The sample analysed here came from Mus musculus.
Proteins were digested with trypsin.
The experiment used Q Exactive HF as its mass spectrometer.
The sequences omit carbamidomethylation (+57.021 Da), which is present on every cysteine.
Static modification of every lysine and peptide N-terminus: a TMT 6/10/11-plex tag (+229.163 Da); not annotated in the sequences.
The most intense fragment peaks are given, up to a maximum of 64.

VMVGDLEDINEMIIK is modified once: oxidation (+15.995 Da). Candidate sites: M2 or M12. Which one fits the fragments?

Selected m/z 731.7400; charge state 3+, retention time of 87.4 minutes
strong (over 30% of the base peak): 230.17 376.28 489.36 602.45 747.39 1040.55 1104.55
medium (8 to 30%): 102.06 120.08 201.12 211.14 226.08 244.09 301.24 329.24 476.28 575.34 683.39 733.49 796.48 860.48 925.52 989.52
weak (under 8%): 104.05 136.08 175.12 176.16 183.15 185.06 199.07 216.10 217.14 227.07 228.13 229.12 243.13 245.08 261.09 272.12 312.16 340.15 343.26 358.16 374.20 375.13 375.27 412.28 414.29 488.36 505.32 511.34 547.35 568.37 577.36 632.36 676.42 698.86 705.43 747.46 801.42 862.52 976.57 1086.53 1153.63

M2 carries the modification: VM(+15.99)VGDLEDINEMIIK. With the modification on M2 there is a fit to y4 at 733.49, b5 at 747.39 and b8 at 1104.55; with it on M12 there is not.

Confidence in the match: 0.99
Ions assigned: imm E = 102.06 | imm M = 104.05 | int(DL-CO) = 201.12 | int(NE-CO) = 216.10 | int(NE-H2O) = 226.08 | int(ED-H2O) = 227.07 | int(IN) = 228.13 | int(DL) = 229.12 | intact tag = 230.17 | int(LE) = 243.13 | int(NE) = 244.09 | int(ED) = 245.08 | int(EM) = 261.09 | int(VGD) = 272.12 | a1 = 301.24 | b1 = 329.24 | int(DLE-H2O) = 340.15 | int(DLE) = 358.16 | int(NEM) = 375.13 | y1 = 376.28 | b2-CH4SO = 412.28 | b2 = 476.28 | y2 = 489.36 | b3-CH4SO = 511.34 | a3 = 547.35 | b4-CH4SO = 568.37 | b3 = 575.34 | y3 = 602.45 | b4 = 632.36 | b5-CH4SO = 683.39 | y4 = 733.49 | b5 = 747.39 | b6-CH4SO = 796.48 | y12-NH3^2 = 801.42 | b6 = 860.48 | y5 = 862.52 | b7-CH4SO = 925.52 | y6 = 976.57 | b7 = 989.52 | b8-CH4SO = 1040.55 | b8-H2O = 1086.53 | b8 = 1104.55 | b9-CH4SO = 1153.63